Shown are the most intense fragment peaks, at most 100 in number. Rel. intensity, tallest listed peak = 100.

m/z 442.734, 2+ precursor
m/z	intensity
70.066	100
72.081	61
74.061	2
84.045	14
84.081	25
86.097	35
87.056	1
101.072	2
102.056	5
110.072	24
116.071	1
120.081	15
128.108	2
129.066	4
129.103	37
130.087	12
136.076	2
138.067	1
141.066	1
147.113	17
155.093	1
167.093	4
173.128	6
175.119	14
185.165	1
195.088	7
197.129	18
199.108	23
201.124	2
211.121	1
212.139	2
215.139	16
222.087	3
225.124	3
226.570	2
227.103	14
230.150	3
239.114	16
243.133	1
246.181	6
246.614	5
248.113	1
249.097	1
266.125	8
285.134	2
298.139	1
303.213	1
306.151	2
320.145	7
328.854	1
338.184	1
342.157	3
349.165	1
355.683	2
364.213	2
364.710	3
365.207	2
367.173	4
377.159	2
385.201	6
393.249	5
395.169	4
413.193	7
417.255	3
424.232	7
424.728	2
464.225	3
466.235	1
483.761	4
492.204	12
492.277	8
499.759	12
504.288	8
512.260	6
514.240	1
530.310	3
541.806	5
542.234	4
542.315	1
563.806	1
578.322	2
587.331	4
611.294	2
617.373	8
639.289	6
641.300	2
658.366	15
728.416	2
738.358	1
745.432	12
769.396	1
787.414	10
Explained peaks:
70.066  immonium P
72.081  immonium V
129.103  y1-H2O
84.081  immonium K-NH3
110.072  immonium H
199.108  a2
147.113  y1
120.081  immonium F
658.366  y6
84.045  immonium E-H2O
227.103  b2
130.087  y1-NH3
787.414  y7
266.125  internal AGH
320.145  b6^2+
413.193  internal AGHF
195.088  internal GH
246.181  y2
385.201  y7-H2O^2+
639.289  b6
102.056  immonium E
393.249  y3
246.614  b5^2+
587.331  y5
129.066  internal AG
395.169  internal EAGH
167.093  internal GH-CO
530.310  y4
342.157  internal GHF
611.294  a6
101.072  internal AG-CO
285.134  internal HF
769.396  y7-H2O
738.358  b7
298.139  b3
Peptide matches:
1) PEAGHFVK (confidence 99%)
Explained intensity: 63% | Order taken from the database: none

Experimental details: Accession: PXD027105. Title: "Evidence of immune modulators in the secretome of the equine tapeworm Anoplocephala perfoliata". Experimental condition: organism: Anoplocephala perfoliata; material: excretory-secretory products (culture supernatant of adult worms); medium: supplemented DMEM; time: 5 h in vitro maintenance. Digested with trypsin. Spectra were acquired on Q Exactive HF.